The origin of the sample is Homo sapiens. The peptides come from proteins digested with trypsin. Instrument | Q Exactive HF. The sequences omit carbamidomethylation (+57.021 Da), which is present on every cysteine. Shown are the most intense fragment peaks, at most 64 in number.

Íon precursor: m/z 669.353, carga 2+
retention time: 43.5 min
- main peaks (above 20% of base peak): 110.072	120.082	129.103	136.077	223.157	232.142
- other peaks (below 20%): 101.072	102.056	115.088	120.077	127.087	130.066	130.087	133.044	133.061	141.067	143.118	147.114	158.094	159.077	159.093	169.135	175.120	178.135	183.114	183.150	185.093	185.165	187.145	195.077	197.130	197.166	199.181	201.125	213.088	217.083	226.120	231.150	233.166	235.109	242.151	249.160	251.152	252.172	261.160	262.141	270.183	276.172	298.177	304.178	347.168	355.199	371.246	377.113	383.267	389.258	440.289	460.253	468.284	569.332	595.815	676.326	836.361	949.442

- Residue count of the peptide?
  Length: 11 residues.

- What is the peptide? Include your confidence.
  FKLICSELN(deam)GR
How sure: high

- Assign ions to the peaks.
  232.142  y2
120.082  imm. F
276.172  b2
175.120  y1
389.258  b3
836.361  y7
676.326  y6
371.246  b3-H2O
949.442  y8
460.253  y4
595.815  y10++
347.168  y3
133.044  imm. C(cam)
102.056  imm. E
158.094  y1-NH3
377.113  internal CSE

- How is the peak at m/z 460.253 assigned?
  mz=460.253; ion=y4; description=the last 4 residues (LNGR), charge 1+